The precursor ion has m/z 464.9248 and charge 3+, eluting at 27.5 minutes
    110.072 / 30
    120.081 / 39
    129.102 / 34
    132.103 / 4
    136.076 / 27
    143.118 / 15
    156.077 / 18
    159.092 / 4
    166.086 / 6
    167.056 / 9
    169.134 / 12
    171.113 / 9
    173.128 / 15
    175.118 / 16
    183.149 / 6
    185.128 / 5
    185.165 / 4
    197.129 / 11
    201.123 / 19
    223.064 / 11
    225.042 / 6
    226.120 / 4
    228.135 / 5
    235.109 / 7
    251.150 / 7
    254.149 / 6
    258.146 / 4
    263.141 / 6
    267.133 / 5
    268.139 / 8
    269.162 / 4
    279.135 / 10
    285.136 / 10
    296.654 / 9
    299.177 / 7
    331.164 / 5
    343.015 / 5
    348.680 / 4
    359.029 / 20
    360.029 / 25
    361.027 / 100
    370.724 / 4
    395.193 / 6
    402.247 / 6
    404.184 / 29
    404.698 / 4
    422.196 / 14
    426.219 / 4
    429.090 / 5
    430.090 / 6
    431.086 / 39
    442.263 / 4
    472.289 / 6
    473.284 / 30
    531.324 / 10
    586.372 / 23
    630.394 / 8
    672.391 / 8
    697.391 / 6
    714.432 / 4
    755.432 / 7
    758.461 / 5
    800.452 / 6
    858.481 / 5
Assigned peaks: H immonium at 110.072 | F immonium at 120.081 | y(1) at 175.118 | LGS internal at 258.146 | b(4)^2 at 268.139 | b(2) at 285.136 | b(5)^2 at 296.654 | b(6)-H2O^2 at 331.164 | b(7)-H2O^2 at 395.193 | y(3) at 402.247 | b(3)-H2O at 404.184 | b(3) at 422.196 | y(4) at 473.284 | y(5) at 586.372 | y(6)-NH3 at 697.391 | y(6) at 714.432 | y(8) at 858.481
Leading candidate: HFHLGSQLANIR
P(correct): 0.99
Next best: none in contention
PTMs: none; Mass error: +7.4 ppm; Matched intensity: 31%; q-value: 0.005; Observed mass: 1391.753 Da; Termini: one end was not made by the enzyme

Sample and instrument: Cleavage enzyme: trypsin. Spectra from Q Exactive, fragmentation method HCD.